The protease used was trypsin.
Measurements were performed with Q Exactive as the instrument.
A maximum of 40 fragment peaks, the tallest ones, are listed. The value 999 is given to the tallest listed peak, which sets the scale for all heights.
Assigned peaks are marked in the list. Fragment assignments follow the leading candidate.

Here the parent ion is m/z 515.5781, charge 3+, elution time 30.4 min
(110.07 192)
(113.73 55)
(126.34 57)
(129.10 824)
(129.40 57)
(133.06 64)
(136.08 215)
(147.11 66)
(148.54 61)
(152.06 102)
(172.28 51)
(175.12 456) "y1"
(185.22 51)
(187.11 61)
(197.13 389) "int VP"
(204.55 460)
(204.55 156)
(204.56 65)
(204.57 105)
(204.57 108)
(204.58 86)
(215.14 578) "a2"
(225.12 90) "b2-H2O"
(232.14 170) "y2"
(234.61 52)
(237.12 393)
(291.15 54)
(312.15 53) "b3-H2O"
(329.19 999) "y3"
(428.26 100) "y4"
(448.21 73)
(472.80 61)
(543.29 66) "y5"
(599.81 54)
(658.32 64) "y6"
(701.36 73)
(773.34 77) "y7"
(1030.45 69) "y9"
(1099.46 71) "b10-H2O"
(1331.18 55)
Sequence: ELSGKQEDDDVPGR [99%]
Formula: C62H101N19O27
Calculated monoisotopic mass: 1543.7114 Da
Precursor error: +0.7 ppm
Intensity explained: 47%
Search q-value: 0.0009